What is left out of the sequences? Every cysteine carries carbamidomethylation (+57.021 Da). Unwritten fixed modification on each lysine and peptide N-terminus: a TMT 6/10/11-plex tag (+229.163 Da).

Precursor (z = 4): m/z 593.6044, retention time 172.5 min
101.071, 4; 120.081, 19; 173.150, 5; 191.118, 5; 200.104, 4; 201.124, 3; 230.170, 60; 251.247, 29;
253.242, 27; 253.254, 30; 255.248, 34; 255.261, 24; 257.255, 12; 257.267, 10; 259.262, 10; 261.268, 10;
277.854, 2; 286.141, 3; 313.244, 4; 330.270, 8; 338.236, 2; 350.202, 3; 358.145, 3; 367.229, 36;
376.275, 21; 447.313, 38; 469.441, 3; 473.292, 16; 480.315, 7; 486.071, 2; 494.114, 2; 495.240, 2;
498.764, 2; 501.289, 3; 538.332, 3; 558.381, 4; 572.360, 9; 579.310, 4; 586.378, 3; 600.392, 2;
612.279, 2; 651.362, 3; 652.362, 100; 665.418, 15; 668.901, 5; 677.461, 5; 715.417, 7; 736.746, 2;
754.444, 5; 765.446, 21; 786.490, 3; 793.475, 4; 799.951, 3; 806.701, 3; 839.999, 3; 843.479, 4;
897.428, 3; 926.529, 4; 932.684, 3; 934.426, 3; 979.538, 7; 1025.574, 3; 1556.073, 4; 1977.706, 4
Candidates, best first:
#1 HLGDLVDKLEQAFAK, secure
Mods: only the fixed ones; Cleavages seen: 11 of 14; Precursor neutral mass: 2370.388 Da; Order taken from the database: G3-D4, L9-E10, A12-F13
Assignments: 376.275 [y1 +K], 447.313 [y2 +A], 665.418 [y4 +AF], 793.475 [y5 +Q], 754.444 [y9^2], 367.229 [b1 +H], 480.315 [b2 +L], 652.362 [b4 +GD], 765.446 [b5 +L], 979.538 [b7 +VD], 668.901 [b8^2 +K], 200.104 [internal QA], 286.141 [internal LGD], 473.292 [internal DK], 572.360 [internal VDK], 586.378 [internal DKL], 600.392 [internal KLE], 715.417 [internal DKLE], 101.071 [imm(Q)], 120.081 [imm(F)], 230.170 [intact tag]

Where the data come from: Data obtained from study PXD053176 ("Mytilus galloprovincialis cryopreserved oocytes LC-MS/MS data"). The sample under study is from Mytilus galloprovincialis. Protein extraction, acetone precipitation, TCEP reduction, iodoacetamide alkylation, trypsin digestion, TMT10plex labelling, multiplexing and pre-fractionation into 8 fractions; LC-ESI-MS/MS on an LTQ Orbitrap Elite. Sample conditions: material: oocytes; multiplexed conditions: seawater control, DMSO 1.5 M, ethylene glycol 1.5 M, each cryoprotectant with flash freezing or monitored slow freezing; fraction: 7. Protease: trypsin. Instrument | LTQ Orbitrap Elite.